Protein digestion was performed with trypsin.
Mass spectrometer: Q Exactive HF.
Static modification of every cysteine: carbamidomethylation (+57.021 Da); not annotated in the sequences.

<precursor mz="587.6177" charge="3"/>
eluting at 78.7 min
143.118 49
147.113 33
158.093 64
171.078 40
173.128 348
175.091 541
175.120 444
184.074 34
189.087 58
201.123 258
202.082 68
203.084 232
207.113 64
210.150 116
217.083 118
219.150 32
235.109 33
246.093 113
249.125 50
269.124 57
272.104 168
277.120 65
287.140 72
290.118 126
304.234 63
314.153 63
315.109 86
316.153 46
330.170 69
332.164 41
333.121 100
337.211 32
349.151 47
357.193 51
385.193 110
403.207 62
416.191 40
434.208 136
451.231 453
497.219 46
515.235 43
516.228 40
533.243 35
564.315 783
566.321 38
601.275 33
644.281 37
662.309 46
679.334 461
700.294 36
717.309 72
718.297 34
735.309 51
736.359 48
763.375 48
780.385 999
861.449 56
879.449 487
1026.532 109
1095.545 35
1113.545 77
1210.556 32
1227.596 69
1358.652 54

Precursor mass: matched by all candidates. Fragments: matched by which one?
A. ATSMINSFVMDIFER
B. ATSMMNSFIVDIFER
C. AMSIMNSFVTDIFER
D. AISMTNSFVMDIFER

It's C: AMSIMNSFVTDIFER.

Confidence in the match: near certain
Peak annotations:
mz,ion
158.09,y1-NH3
173.13,int(SI-CO)
175.09,a2
175.12,y1
189.09,int(TD-CO)
201.12,int(SI)
202.08,int(NS)
203.08,b2
207.11,int(SF-CO)
217.08,int(TD)
235.11,int(SF)
272.10,b3-H2O
287.14,y2-NH3
290.12,b3
314.15,int(MSI-H2O)
315.11,int(MNS-H2O)
332.16,int(MSI)
333.12,int(MNS)
349.15,int(NSF)
385.19,b4-H2O
403.21,b4
434.21,y3-NH3
451.23,y3
516.23,b5-H2O
564.32,y4
662.31,y5-NH3
679.33,y5
717.31,b7-H2O
718.30,b7-NH3
735.31,b7
736.36,y12++
763.38,y6-NH3
780.39,y6
861.45,y7-H2O
879.45,y7
1026.53,y8
1095.55,y9-H2O
1113.55,y9
1210.56,y10-NH3
1227.60,y10
1358.65,y11